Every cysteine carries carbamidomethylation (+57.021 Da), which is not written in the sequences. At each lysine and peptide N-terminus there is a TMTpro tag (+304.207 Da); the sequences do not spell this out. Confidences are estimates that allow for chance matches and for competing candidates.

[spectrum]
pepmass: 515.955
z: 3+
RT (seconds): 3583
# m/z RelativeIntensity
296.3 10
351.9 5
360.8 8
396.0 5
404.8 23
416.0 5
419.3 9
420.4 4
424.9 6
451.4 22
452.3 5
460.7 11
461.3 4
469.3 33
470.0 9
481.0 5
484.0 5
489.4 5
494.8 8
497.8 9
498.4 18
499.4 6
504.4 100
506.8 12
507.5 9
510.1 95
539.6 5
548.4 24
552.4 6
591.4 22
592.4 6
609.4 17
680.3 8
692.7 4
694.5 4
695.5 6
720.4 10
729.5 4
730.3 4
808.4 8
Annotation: 404.8 b4++; 419.3 b1+; 451.4 y1+; 452.3 y1+ iso1; 469.3 b5++; 497.8 b6++; 510.1 precursor-H2O+++; 548.4 b7++; 552.4 y2+; 591.4 y3-H2O+; 609.4 y3+; 680.3 b3+; 720.4 y4-H2O+; 808.4 b4+
Best match: NFNQEGTK - 0.99
Backbone bonds with an ion: 6 of 7
From protein: Kinesin-like protein KIF11 (KIF11, P52732)
Location: 785-792
Protein's organism: Homo sapiens
Precursor neutral mass: 1544.843 Da
Residues the ladder does not order: F2-N3

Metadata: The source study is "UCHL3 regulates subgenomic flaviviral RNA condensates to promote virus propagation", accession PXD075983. Sample: Homo sapiens. The study asks which host proteins associate with Zika virus subgenomic flaviviral RNA (sfRNA) during infection. HEK293 cells expressing a BoxB-tagged sfRNA or a control RNA motif together with the BASU biotin ligase were infected with Zika virus or mock-infected, and biotinylated proteins were captured on streptavidin and quantified by isobaric-labelled LC-MS/MS. The sample: strain: HEK293; material: streptavidin pulldown of cell lysate; extract: biotinylated proteins (BASU proximity labelling, streptavidin enrichment); mixed conditions: ZIKV sfRNA-BoxB or control RNA motif, Zika virus or mock infection. Protease: trypsin. Note that the data were acquired on Q Exactive HF with CID fragmentation. Low-resolution MS/MS; allow 0.5 m/z on fragment masses.